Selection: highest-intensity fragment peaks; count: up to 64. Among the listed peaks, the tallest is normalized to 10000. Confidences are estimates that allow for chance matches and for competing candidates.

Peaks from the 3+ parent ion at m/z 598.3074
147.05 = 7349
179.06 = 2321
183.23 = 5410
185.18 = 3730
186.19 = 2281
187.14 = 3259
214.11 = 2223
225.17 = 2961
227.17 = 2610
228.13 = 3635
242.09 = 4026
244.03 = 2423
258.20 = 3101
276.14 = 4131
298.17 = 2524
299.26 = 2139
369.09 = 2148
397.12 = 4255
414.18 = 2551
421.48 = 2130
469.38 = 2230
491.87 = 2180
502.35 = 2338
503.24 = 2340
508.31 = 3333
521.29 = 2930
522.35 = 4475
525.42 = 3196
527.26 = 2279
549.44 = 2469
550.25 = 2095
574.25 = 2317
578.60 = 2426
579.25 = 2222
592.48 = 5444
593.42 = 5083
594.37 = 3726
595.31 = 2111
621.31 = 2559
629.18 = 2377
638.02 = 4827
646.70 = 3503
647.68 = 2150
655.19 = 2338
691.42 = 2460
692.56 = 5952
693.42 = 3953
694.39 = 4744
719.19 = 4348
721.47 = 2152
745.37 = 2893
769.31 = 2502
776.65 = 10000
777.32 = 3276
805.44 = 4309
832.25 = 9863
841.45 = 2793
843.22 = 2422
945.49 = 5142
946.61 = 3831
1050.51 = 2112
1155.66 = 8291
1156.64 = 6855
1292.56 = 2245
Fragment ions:
- 147.05: y(1)
- 276.14: y(2)
- 502.35: y(4)
- 745.37: y(6)
- 945.49: y(8)
- 1155.66: y(10)
- 578.60: y(10)++
- 1292.56: y(11)
- 719.19: y(13)++
- 776.65: y(14)++
- 242.09: b(2)
- 179.06: b(3)++
- 414.18: b(4)
- 841.45: y(7)-NH3
- 397.12: b(4)-NH3
- 214.11: a(2)
- 521.29: y(9)-NH3++ or y(9)-H2O++
- 646.70: y(11)++ or b(12)++
- 592.48: precursor-H2O+++
- 946.61: y(8) isotope
- 1156.64: y(10) isotope
Match: [+42.0106]-AQDGSHPLSLQDLIEK, 85%
Mods: acetylation on the N-terminus | Molecular formula: C77H125N21O28 | Monoisotopic mass: 1791.9003 Da | Matched intensity: 40% | Bonds covered: 10 of 15 | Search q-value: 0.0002 | Protein's organism: Homo sapiens

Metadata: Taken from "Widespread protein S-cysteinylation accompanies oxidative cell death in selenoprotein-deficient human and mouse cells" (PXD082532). The study covers Homo sapiens and Mus musculus. The sample: extract: in-gel tryptic digest. The proteins were cleaved with trypsin. MS instrument: Orbitrap Fusion Lumos | fragmentation: HCD. Low-resolution MS/MS; allow 0.5 m/z on fragment masses.